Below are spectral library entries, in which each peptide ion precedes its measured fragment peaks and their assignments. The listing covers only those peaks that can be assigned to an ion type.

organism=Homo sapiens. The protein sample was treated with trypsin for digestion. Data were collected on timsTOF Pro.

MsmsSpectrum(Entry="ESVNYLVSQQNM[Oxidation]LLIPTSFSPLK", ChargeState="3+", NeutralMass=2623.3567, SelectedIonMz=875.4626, ions=[(1819.963, 999, "y16+"), (805.409, 868, "b7+"), (1522.716, 861, "b13+"), (593.257, 724, "b5+"), (706.338, 693, "b6+"), (989.570, 669, "y9+"), (787.394, 667, "b7-H2O+"), (688.333, 527, "b6-H2O+"), (575.243, 449, "b5-H2O+"), (2032.108, 349, "y18+"), (1102.643, 329, "y10+"), (1919.033, 321, "y17+"), (788.386, 241, "b7-NH3+"), (357.251, 219, "y3+"), (678.346, 217, "a6+"), (2195.186, 207, "y19+"), (444.283, 184, "y4+"), (678.377, 167, "y6+"), (1216.747, 162, "y11+ M+1"), (858.469, 158, "y8-H2O+"), (1476.814, 148, "y13+"), (1215.737, 123, "y11+")])
ID confidence: firm, 99%